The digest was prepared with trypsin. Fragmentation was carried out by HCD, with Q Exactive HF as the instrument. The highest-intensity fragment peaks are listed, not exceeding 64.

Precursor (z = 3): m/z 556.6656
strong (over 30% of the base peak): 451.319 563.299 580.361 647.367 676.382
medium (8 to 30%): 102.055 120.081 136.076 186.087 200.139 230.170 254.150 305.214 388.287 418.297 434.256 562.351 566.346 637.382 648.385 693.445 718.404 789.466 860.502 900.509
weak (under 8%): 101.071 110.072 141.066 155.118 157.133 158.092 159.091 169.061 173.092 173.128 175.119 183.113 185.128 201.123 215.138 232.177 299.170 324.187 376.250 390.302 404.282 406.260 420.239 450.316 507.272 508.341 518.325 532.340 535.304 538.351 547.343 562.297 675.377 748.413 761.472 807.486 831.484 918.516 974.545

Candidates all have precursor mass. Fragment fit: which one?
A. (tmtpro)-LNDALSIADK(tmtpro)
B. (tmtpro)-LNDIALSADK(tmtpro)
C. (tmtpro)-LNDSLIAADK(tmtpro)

A
Series b and y, matched ions: 9 for A, 7 for B and 6 for C.

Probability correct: 0.99
Fragment ions: 305.214 = whole tag; 390.302 = a1+; 418.297 = b1+; 451.319 = y1+; 532.340 = b2+; 566.346 = y2+; 637.382 = y3+; 647.367 = b3+; 718.404 = b4+; 831.484 = b5+; 900.509 = b6-H2O+; 918.516 = b6+
Probably mixed in: (tmtpro)-EEIIANLEK(tmtpro) [z=3] - 563.299 = b2+; 580.361 = y2+; 676.382 = b3+; 693.445 = y3+; 789.466 = b4+; 807.486 = y4+; 860.502 = b5+; 974.545 = b6+